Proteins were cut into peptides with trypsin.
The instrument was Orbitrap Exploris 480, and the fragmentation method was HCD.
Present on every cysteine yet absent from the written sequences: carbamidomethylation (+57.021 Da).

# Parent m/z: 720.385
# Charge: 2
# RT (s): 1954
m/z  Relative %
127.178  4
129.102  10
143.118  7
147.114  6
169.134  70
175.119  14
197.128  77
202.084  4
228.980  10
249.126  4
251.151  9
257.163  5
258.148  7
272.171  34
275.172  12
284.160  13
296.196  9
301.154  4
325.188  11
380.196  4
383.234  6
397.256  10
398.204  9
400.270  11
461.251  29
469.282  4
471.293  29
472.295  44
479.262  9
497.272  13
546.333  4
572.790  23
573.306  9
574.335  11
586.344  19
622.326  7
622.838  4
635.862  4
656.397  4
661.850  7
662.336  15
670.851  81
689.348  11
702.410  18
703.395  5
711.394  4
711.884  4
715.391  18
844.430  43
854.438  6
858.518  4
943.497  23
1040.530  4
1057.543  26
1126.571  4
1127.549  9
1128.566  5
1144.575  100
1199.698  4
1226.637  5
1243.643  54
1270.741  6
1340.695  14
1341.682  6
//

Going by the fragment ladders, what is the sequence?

The 2+ precursor at m/z 720.385 corresponds to a neutral mass of 1438.755 Da.

Beginning at water plus a proton (19.018), read the y ions from the C-terminus:
y1 175.119: +156.101 = R
y2 272.171: +97.052 = P
y3 400.270: +128.099 = K
y4 586.344: +186.074 = W
y5 715.391: +129.047 = E
y6 844.430: +129.039 = E
y7 943.497: +99.067 = V
y8 1057.543: +114.046 = N
y9 1144.575: +87.032 = S
y10 1243.643: +99.068 = V
y11 1340.695: +97.052 = P
Subtract the last y ion from the whole peptide (MH+): 99.07 = V

b series | from N-terminus | start H+ (1.007):
b2 197.128: +196.121 = a gap (could be P + V, in either order)
b3 296.196: +99.068 = V
b5 497.272: +201.076 = a gap (could be N + S, in either order)

Peptide matched to the spectrum: VPVSNVEEWKPR, computed mass 1438.757 Da.

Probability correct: 0.99
Matched peaks:
- y_9, 1144.575
- y_11^2+, 670.851
- b_2, 197.128
- a_2, 169.134
- y_10, 1243.643
- y_6, 844.430
- y_2, 272.171
- y_8, 1057.543
- y_9^2+, 572.790
- y_7, 943.497
- y_4, 586.344
- y_5, 715.391
- y_11-17^2+, 662.336
- y_1, 175.119
- y_11, 1340.695
- b_5, 497.272
- internal PVS, 284.160
- y_3, 400.270
- internal PVSN, 398.204
- b_5-18, 479.262
- y_9-17, 1127.549
- b_3, 296.196
- y_11-18^2+, 661.850
- y_10^2+, 622.326
- y_9-18, 1126.571
- internal SN, 202.084